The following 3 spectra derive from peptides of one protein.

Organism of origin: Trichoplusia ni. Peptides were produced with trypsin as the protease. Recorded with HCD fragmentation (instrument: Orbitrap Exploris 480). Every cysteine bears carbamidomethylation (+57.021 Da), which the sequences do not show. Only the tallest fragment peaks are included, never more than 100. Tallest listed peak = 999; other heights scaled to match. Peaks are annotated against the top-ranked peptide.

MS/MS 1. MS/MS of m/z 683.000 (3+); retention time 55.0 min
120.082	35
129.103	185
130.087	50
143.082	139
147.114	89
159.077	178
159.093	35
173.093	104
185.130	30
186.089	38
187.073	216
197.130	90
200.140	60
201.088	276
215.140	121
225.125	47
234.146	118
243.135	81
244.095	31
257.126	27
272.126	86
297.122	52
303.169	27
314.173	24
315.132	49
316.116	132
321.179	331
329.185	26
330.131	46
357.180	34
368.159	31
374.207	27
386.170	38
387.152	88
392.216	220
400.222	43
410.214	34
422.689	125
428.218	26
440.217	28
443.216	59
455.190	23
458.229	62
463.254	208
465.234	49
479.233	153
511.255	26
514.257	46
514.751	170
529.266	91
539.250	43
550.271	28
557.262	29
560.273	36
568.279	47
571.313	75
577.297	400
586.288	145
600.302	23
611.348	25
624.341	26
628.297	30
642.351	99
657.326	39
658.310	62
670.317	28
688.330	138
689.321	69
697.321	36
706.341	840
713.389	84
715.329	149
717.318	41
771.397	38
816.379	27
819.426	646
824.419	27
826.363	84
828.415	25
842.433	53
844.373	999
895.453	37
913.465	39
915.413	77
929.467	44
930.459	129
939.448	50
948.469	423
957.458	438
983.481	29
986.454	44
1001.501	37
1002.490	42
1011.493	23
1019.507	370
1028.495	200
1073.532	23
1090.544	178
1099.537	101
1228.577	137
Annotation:
m/z 147.114: y1 +K
m/z 234.146: y2 +S
m/z 321.179: y3 +S
m/z 392.216: y4 +A
m/z 463.254: y5 +A
m/z 577.297: y6 +N
m/z 706.341: y7 +E
m/z 819.426: y8 +I
m/z 410.214: y8^2
m/z 948.469: y9 +E
m/z 1019.507: y10 +A
m/z 1090.544: y11 +A
m/z 187.073: b2 +DA
m/z 316.116: b3 +E
m/z 387.152: b4 +A
m/z 586.288: b6 +KA
m/z 715.329: b7 +E
m/z 844.373: b8 +E
m/z 422.689: b8^2
m/z 957.458: b9 +I
m/z 479.233: b9^2
m/z 1028.495: b10 +A
m/z 514.751: b10^2
m/z 1099.537: b11 +A
m/z 550.271: b11^2
m/z 1228.577: b12 +E
m/z 129.103: y1-H2O
m/z 130.087: y1-NH3
m/z 303.169: y3-H2O
m/z 374.207: y4-H2O
m/z 560.273: y6-NH3
m/z 688.330: y7-H2O
m/z 689.321: y7-NH3
m/z 930.459: y9-H2O
m/z 1001.501: y10-H2O
m/z 568.279: b6-H2O
m/z 697.321: b7-H2O
m/z 826.363: b8-H2O
m/z 939.448: b9-H2O
m/z 159.077: a2
m/z 816.379: a8
m/z 929.467: a9
m/z 143.082: internal AA
m/z 173.093: internal AE-CO
m/z 185.130: internal IA
m/z 186.089: internal NA
m/z 200.140: internal AK
m/z 201.088: internal AE
m/z 215.140: internal EI-CO
m/z 225.125: internal EI-H2O
m/z 243.135: internal EI
m/z 244.095: internal EN
m/z 257.126: internal NAA
m/z 272.126: internal AEA
m/z 297.122: internal ENA-H2O
m/z 314.173: internal EIA
m/z 315.132: internal ENA
m/z 329.185: internal EAK
m/z 330.131: internal AEE
m/z 357.180: internal IEN
m/z 386.170: internal ENAA
m/z 400.222: internal AEAK
m/z 428.218: internal IENA
m/z 443.216: internal AEEI
m/z 458.229: internal KAEE
Top hit: DAEAKAEEIAAEIENAASSK
Probability: 99%

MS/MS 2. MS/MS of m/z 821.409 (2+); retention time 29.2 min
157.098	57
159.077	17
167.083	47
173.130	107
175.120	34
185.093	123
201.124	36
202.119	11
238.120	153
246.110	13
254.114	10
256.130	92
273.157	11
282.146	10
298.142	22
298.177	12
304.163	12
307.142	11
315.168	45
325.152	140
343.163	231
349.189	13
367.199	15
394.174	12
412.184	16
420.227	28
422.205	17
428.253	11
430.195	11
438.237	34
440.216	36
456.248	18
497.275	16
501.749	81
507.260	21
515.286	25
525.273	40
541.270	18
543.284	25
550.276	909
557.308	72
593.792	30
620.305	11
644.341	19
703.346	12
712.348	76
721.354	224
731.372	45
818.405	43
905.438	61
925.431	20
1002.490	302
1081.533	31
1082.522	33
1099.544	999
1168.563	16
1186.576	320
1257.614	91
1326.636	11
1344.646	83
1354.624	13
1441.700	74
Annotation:
m/z 175.120: y1 +R
m/z 304.163: y2 +E
m/z 557.308: y5 +PGV
m/z 644.341: y6 +S
m/z 731.372: y7 +S
m/z 818.405: y8 +S
m/z 905.438: y9 +S
m/z 1002.490: y10 +P
m/z 501.749: y10^2
m/z 1099.544: y11 +P
m/z 550.276: y11^2
m/z 1186.576: y12 +S
m/z 593.792: y12^2
m/z 1257.614: y13 +A
m/z 1344.646: y14 +S
m/z 1441.700: y15 +P
m/z 721.354: y15^2
m/z 201.124: b2 +SL
m/z 298.177: b3 +P
m/z 456.248: b5 +SA
m/z 543.284: b6 +S
m/z 1081.533: y11-H2O
m/z 1082.522: y11-NH3
m/z 541.270: y11-H2O^2
m/z 1168.563: y12-H2O
m/z 620.305: y13-H2O^2
m/z 1326.636: y14-H2O
m/z 712.348: y15-H2O^2
m/z 367.199: b4-H2O
m/z 438.237: b5-H2O
m/z 525.273: b6-H2O
m/z 173.130: a2
m/z 428.253: a5
m/z 515.286: a6
m/z 157.098: internal GV
m/z 159.077: internal SA
m/z 167.083: internal PS-H2O
m/z 185.093: internal PS
m/z 238.120: internal PSA-H2O
m/z 246.110: internal SAS
m/z 256.130: internal PSA
m/z 282.146: internal SPP
m/z 343.163: internal PSAS
m/z 440.216: internal PSASP
Top hit: SLPSASPPSSSSPGVER
Probability: 99%

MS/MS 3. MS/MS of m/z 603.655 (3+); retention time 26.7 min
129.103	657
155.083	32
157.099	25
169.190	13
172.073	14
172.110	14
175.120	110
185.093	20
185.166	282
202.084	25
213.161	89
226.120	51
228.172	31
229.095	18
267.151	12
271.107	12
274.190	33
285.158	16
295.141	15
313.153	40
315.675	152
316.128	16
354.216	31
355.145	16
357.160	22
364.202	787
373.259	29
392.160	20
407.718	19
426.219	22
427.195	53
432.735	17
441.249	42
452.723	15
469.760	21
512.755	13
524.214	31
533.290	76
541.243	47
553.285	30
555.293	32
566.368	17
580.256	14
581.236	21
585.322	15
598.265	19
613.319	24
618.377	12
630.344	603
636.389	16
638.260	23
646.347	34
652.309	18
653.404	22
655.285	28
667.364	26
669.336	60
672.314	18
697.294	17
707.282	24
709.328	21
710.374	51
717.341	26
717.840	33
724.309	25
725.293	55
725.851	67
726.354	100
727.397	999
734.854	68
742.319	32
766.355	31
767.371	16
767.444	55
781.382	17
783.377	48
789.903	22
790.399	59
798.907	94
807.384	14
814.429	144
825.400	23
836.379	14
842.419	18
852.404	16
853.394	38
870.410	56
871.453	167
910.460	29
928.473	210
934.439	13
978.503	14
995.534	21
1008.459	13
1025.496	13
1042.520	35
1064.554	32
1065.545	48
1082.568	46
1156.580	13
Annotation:
m/z 175.120: y1 +R
m/z 274.190: y2 +V
m/z 373.259: y3 +V
m/z 533.290: y4 +C
m/z 267.151: y4^2
m/z 630.344: y5 +P
m/z 315.675: y5^2
m/z 727.397: y6 +P
m/z 364.202: y6^2
m/z 814.429: y7 +S
m/z 407.718: y7^2
m/z 871.453: y8 +G
m/z 928.473: y9 +G
m/z 1042.520: y10 +N
m/z 734.854: y15^2
m/z 798.907: y16^2 +K
m/z 213.161: b2 +LV
m/z 566.368: b6
m/z 653.404: b7 +S
m/z 767.444: b8 +N
m/z 441.249: b9^2 +N
m/z 469.760: b10^2 +G
m/z 995.534: b11 +G
m/z 1082.568: b12 +S
m/z 613.319: y5-NH3
m/z 710.374: y6-NH3
m/z 910.460: y9-H2O
m/z 1025.496: y10-NH3
m/z 512.755: y10-H2O^2
m/z 725.851: y15-H2O^2
m/z 789.903: y16-H2O^2
m/z 790.399: y16-NH3^2
m/z 432.735: b9-NH3^2
m/z 978.503: b11-NH3
m/z 1064.554: b12-H2O
m/z 1065.545: b12-NH3
m/z 185.166: a2
m/z 155.083: internal PG
m/z 157.099: internal SP-CO
m/z 172.073: internal NG
m/z 185.093: internal SP
m/z 202.084: internal SN
m/z 226.120: internal PGA
m/z 228.172: internal VK
m/z 229.095: internal NN
m/z 313.153: internal PGAS
m/z 316.128: internal SNN
m/z 354.216: internal KPGA
m/z 355.145: internal PPC
m/z 357.160: internal PCV
m/z 427.195: internal PGASN
m/z 541.243: internal PGASNN
m/z 553.285: internal PPCVV
m/z 726.354: y15-H2O^2 13C
Top hit: LVKPGASNNGGSPPCVVR
Probability: 99%

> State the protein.
Ataxin-2-like protein (LOC113495904, A0A7E5VQT9).

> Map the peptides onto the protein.
DAEAKAEEIAAEIENAASSK (217-236), LVKPGASNNGGSPPCVVR (280-297), SLPSASPPSSSSPGVER (520-536).

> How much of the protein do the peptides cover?
55 of its 905 residues (6%).